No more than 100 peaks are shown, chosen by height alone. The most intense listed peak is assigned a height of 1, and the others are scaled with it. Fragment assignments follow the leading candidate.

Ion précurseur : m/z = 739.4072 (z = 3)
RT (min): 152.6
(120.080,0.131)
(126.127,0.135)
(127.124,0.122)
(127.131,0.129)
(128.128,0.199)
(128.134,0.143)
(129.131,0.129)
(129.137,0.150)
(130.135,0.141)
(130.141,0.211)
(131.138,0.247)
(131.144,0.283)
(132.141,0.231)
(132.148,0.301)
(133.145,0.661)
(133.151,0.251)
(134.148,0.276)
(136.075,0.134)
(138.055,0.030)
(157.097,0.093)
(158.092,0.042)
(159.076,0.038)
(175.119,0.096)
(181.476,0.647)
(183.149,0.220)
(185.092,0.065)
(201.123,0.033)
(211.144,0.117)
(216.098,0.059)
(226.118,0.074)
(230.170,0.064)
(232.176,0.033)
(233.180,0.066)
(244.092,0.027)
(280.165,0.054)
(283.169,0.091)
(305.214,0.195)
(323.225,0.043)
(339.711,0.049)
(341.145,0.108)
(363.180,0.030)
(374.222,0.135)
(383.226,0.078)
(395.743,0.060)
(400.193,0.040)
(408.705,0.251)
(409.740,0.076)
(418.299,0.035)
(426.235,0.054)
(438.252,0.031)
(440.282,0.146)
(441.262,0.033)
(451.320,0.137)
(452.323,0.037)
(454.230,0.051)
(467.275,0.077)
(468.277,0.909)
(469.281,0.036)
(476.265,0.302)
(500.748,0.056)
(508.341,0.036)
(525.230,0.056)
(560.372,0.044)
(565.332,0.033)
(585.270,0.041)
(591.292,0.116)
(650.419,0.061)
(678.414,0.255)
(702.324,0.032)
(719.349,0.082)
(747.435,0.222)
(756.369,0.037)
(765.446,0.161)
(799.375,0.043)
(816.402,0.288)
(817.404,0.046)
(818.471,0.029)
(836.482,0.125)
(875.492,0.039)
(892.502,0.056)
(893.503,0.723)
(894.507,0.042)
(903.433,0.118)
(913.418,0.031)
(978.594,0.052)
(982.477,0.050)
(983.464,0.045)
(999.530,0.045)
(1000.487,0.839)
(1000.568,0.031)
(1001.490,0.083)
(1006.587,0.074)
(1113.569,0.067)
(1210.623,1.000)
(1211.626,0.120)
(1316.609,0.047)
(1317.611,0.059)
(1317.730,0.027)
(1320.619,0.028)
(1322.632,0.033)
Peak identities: [(175.119, "y1"), (363.180, "y3"), (476.265, "y4"), (591.292, "y5"), (719.349, "y6"), (816.402, "y7"), (408.705, "y7++"), (903.433, "y8"), (1000.487, "y9"), (500.748, "y9++"), (1113.569, "y10"), (1210.623, "y11"), (468.277, "b1"), (565.332, "b2"), (678.414, "b3"), (765.446, "b4"), (836.482, "b5"), (893.503, "b6"), (1006.587, "b7"), (158.092, "y1-NH3"), (702.324, "y6-NH3"), (799.375, "y7-NH3"), (400.193, "y7-NH3++"), (982.477, "y9-H2O"), (983.464, "y9-NH3"), (747.435, "b4-H2O"), (818.471, "b5-H2O"), (875.492, "b6-H2O"), (440.282, "a1"), (650.419, "a3"), (978.594, "a7"), (157.097, "int. PS-CO"), (159.076, "int. SA"), (183.149, "int. PL-CO"), (185.092, "int. PS"), (201.123, "int. LS"), (211.144, "int. PL"), (216.098, "int. SAG"), (226.118, "int. PQ"), (244.092, "int. QD"), (341.145, "int. PQD"), (426.235, "int. PLSAG"), (454.230, "int. PQDL"), (525.230, "int. PSPQD"), (585.270, "int. PQDLM"), (136.075, "Imm-Y"), (305.214, "whole tag"), (126.127, "reporter"), (127.124, "reporter"), (127.131, "reporter"), (128.128, "reporter"), (128.134, "reporter"), (129.131, "reporter"), (129.137, "reporter"), (130.135, "reporter"), (130.141, "reporter"), (131.138, "reporter"), (131.144, "reporter"), (132.141, "reporter"), (132.148, "reporter"), (133.145, "reporter"), (133.151, "reporter"), (134.148, "reporter"), (469.281, "b1 isotope"), (817.404, "y7 isotope"), (894.507, "b6 isotope"), (1001.490, "y9 isotope"), (1211.626, "y11 isotope")]
Top hit: (+304.21)-YPLSAGIPLPSPQDLMGR (firm)
Mods: a TMTpro tag on the N-terminus | Monoisotopic mass: 2215.1996 Da | Cleavages seen: 16 of 17 | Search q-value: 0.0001 | Taxon: Mus musculus | Precursor neutral mass: 2215.200 Da

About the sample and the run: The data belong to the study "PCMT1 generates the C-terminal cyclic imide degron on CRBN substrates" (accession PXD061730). The study covers Homo sapiens and Mus musculus. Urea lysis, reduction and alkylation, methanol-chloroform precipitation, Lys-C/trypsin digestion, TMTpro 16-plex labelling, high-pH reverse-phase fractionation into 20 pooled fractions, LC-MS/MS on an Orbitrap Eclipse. Conditions of this sample: run type: fraction series; material: hippocampus; tmt channels: wild type and Crbn knockout mice (4 each); fraction: 7. Protease: trypsin. The instrument in this experiment was Orbitrap Eclipse; ions were fragmented by HCD.